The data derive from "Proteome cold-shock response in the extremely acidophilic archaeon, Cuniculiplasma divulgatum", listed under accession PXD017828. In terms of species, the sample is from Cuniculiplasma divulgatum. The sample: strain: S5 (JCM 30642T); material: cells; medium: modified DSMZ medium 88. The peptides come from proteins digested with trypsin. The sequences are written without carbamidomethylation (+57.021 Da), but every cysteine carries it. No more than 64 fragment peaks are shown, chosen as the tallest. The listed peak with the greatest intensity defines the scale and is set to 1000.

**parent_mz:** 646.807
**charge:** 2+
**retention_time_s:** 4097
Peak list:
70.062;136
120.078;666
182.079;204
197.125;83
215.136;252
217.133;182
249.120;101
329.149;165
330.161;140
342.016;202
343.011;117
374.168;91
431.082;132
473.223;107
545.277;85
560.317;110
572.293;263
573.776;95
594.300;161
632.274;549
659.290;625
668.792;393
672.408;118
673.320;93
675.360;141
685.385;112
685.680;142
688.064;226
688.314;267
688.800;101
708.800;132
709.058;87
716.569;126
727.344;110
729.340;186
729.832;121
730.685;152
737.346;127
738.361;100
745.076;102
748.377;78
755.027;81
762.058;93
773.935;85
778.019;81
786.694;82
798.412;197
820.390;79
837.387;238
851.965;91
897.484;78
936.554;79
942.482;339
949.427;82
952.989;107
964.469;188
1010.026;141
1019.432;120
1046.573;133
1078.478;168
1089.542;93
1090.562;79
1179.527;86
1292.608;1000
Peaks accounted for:
- 182.079: y1 +Y
- 329.149: y2 +F
- 820.390: y6
- 949.427: y7 +E
- 1078.478: y8 +E
- 1179.527: y9 +T
- 215.136: b2 +LT
- 473.223: b4 +EE
- 572.293: b5 +V
- 685.385: b6 +L
- 964.469: b8 +QE[+21.9819]
- 197.125: b2-H2O
- 1292.608: precursor
- 120.078: immonium F
What it could be:
#1 LTEEVLQEFY with a sodium ion in place of a proton (+21.982 Da); the site is not settled: 90%
Precursor neutral mass: 1291.599 Da